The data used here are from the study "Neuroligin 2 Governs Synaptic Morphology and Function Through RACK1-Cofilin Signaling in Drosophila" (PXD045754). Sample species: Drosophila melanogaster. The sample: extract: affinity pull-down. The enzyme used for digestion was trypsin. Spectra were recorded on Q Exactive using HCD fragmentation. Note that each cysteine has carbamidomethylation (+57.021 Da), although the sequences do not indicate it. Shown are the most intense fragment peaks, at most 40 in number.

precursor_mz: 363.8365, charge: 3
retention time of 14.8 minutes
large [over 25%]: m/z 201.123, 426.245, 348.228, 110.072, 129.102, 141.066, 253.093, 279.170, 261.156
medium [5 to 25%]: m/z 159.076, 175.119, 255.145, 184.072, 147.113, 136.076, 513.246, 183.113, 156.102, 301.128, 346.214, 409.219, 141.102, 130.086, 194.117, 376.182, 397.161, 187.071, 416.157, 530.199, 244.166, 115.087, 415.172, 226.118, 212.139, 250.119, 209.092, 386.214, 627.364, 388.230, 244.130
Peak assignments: y1 (147.113) | y2 (261.156) | y3 (376.182) | y4 (513.246) | b2 (187.071) | y1-H2O (129.102) | y1-NH3 (130.086) | y2-NH3 (244.130) | a2 (159.076) | int NYH (415.172) | int YHD (416.157) | int NYHD (530.199) | immonium H (110.072) | immonium Y (136.076)
Peptide call: ADINYHDNK, probability 99%
Modifications: none | Monoisotopic mass: 1088.4887 Da | Error: -0.9 ppm | Order not shown by the fragments: A1-D2, I3-Y5